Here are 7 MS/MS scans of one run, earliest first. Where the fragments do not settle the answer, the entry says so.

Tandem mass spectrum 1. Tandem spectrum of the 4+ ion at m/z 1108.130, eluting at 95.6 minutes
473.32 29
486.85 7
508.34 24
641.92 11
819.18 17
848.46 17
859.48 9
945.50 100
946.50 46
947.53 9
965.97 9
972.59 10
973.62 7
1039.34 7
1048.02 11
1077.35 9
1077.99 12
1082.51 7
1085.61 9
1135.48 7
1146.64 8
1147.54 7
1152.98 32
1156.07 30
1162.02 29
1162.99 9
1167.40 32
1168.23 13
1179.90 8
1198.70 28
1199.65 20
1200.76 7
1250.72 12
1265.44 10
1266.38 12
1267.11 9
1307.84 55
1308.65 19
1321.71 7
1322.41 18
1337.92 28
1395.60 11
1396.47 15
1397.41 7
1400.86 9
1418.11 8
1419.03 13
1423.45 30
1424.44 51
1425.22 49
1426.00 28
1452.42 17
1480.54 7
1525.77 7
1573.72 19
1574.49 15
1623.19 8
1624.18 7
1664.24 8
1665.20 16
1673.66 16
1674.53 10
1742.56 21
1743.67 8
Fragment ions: y2 = 508.34 | y6 = 848.46 | y7 = 945.50 | y7 2+ = 473.32 | y8 = 1082.51 | y10 2+ = 641.92 | y13 = 1525.77 | y18 2+ = 1048.02 | y24 2+ = 1396.47 | y28 3+ = 1077.35 | y30 3+ = 1152.98 | y33 3+ = 1266.38 | b6 = 859.48 | b7 = 972.59 | b7 2+ = 486.85 | b8 = 1085.61 | b9 = 1198.70 | b13 2+ = 819.18 | b19 2+ = 1167.40 | b21 2+ = 1265.44 | b22 2+ = 1321.71 | b23 2+ = 1395.60 | b25 2+ = 1480.54 | b27 2+ = 1573.72 | b28 2+ = 1623.19 | b29 2+ = 1673.66 | b35 3+ = 1307.84 | y7 isotope = 946.50 | b7 isotope = 973.62 | b9 isotope = 1199.65
Suggested sequence: (+304.21)-LGGVNNILLPQGRPPVFQQPVIFLGADVTHPPAGDGK(+304.21) selected as M+2
Match confidence: fairly high

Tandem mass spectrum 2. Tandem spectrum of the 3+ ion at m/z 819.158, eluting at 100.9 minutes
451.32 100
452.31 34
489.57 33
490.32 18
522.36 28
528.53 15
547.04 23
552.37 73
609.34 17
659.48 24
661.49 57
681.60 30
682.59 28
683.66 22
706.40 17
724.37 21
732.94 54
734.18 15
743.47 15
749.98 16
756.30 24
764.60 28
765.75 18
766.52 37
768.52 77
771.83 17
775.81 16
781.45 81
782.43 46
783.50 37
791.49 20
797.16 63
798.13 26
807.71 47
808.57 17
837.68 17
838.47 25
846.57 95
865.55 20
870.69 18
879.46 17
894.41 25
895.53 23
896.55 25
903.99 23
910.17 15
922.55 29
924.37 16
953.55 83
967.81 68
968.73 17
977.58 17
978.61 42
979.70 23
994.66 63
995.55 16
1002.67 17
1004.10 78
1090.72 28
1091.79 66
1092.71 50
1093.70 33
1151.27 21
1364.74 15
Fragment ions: y1 = 451.32 | y2 = 522.36 | y3 = 609.34 | y4 = 724.37 | y5 = 781.45 | y6 = 894.41 | b4 = 807.71 | b6 = 977.58 | b7 = 1090.72 | b14 2+ = 865.55 | y4-H2O = 706.40 | y1 isotope = 452.31 | y5 isotope = 782.43 | b4 isotope = 808.57
Suggested sequence: (+304.21)-LLIYAVLPTGDVIGDSAK(+304.21) selected as M+2
Match confidence: high

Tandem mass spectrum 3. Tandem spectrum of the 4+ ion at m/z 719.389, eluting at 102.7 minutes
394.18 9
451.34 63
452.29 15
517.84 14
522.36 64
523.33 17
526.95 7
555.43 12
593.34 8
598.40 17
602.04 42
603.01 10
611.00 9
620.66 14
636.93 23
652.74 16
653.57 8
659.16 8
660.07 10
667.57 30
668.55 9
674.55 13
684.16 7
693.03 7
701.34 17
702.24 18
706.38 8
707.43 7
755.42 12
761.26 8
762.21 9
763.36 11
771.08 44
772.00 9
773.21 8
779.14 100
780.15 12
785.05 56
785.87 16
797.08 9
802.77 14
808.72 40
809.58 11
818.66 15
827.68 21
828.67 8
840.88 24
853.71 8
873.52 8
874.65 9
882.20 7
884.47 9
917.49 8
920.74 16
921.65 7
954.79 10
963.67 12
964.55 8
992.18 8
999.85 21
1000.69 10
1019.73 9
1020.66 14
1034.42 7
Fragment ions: y1 = 451.34 | y2 = 522.36 | y3 = 593.34 | y10 2+ = 771.08 | y11 2+ = 827.68 | y12 2+ = 920.74 | y14 2+ = 999.85 | b4 = 763.36 | b7 = 1034.42 | b9 2+ = 667.57 | b12 2+ = 882.20 | b13 2+ = 963.67 | y1 isotope = 452.29 | y2 isotope = 523.33
Suggested sequence: (+304.21)-VMNNLGTWIDWQYLQNAAK(+304.21) selected as M+1
Match confidence: high

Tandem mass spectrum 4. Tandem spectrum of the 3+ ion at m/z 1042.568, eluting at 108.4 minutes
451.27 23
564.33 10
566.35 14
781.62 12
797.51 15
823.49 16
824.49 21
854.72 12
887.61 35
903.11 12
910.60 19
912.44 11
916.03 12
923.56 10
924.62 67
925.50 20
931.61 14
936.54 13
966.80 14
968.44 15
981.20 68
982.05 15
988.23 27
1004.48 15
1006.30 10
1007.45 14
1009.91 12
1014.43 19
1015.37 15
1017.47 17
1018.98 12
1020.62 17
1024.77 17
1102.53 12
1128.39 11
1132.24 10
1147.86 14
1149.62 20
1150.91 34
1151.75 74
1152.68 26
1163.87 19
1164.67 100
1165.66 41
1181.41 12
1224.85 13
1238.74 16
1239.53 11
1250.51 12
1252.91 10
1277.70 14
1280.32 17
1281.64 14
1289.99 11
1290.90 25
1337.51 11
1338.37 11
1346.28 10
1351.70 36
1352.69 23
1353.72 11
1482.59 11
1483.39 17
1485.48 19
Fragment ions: y1 = 451.27 | y2 = 564.33 | y4 = 824.49 | y7 = 1164.67 | y8 = 1277.70 | y10 2+ = 781.62 | y12 2+ = 887.61 | y20 2+ = 1346.28 | b5 = 936.54 | b7 = 1181.41 | b8 = 1238.74 | b9 = 1351.70 | b13 2+ = 924.62 | b14 2+ = 981.20 | b17 2+ = 1150.91 | b19 2+ = 1281.64 | b15-H2O 2+ = 1020.62 | y7 isotope = 1165.66 | b9 isotope = 1352.69
Suggested sequence: (+304.21)-EFNLQNMGLPDFHIPENLFLK(+304.21) selected as M+1
Match confidence: high

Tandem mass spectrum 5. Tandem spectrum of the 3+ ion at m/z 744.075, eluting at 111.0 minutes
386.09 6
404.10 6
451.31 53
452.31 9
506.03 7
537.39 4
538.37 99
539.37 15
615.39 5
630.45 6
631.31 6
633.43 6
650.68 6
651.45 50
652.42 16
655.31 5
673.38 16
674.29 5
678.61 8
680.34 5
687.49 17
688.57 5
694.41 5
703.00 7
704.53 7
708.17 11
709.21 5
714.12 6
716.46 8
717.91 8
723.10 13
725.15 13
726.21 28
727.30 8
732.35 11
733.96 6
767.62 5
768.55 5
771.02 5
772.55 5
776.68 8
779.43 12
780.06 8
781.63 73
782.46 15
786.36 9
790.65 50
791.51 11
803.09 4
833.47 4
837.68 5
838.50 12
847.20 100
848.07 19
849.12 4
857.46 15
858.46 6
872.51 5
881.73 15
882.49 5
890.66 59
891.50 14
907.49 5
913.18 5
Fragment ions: y1 = 451.31 | y2 = 538.37 | y3 = 651.45 | y9 2+ = 687.49 | y10 2+ = 723.10 | y11 2+ = 779.43 | b8 = 673.38 | b9 = 786.36 | b16 2+ = 790.65 | b17 2+ = 847.20 | b18 2+ = 890.66 | b8-H2O = 655.31 | b16-H2O 2+ = 781.63 | b10 or y13 2+ = 857.46 | y1 isotope = 452.31 | y2 isotope = 539.37 | y3 isotope = 652.42 | b8 isotope = 674.29
Suggested sequence: AGATSEGVLANFFNSLLSK(+304.21)
Match confidence: fairly high

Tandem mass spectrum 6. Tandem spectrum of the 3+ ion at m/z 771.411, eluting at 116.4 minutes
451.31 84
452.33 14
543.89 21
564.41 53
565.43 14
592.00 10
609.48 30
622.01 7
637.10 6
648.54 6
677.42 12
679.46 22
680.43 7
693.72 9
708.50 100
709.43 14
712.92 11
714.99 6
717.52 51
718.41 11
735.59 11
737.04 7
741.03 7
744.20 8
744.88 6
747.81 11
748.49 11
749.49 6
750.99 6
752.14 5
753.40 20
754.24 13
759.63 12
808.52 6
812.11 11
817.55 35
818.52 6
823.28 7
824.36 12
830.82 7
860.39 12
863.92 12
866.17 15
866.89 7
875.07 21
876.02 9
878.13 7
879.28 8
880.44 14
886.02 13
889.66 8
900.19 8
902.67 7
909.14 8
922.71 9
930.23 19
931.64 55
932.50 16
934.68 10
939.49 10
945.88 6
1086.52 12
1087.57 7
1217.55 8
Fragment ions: y1 = 451.31 | y2 = 564.41 | y3 = 679.46 | y10 2+ = 744.88 | b3 = 677.42 | b4 = 824.36 | b5 = 939.49 | b6 = 1086.52 | b7 = 1217.55 | b7 2+ = 609.48 | b9 2+ = 717.52 | b11 2+ = 817.55 | b13 2+ = 931.64 | y4-H2O = 748.49 | b9-H2O 2+ = 708.50 | b11-H2O 2+ = 808.52 | y12 2+ or b12 2+ = 875.07 | y1 isotope = 452.33 | y2 isotope = 565.43 | y3 isotope = 680.43 | b6 isotope = 1087.57
Suggested sequence: (+304.21)-C(+57.02)VIFDFMDTLSDLK(+304.21)
Match confidence: high

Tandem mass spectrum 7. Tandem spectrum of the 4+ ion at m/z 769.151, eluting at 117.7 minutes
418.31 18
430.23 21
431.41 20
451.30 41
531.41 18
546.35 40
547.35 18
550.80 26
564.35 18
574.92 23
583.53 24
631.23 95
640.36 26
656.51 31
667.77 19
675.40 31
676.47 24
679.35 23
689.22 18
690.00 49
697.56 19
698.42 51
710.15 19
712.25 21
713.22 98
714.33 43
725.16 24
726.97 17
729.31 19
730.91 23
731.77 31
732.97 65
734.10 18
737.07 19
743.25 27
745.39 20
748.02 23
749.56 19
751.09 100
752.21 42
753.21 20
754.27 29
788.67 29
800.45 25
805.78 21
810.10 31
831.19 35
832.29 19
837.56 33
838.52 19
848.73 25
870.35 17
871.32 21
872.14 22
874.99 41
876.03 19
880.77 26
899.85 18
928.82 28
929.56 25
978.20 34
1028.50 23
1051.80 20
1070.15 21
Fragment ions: y4 = 430.23 | y6 = 656.51 | y7 = 713.22 | y16 2+ = 749.56 | y20 2+ = 978.20 | y21 2+ = 1051.80 | b4 = 870.35 | y7 isotope = 714.33
Suggested sequence: (+304.21)-NQYC(+57.02)TFNDDIQGTASVAVAGLLAALR selected as M+1
Match confidence: medium

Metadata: The specimen is from Homo sapiens. The peptides come from proteins digested with trypsin. Fragment spectra were generated by CID and measured on Orbitrap Eclipse. Expect fragment mass errors of up to 0.5 m/z.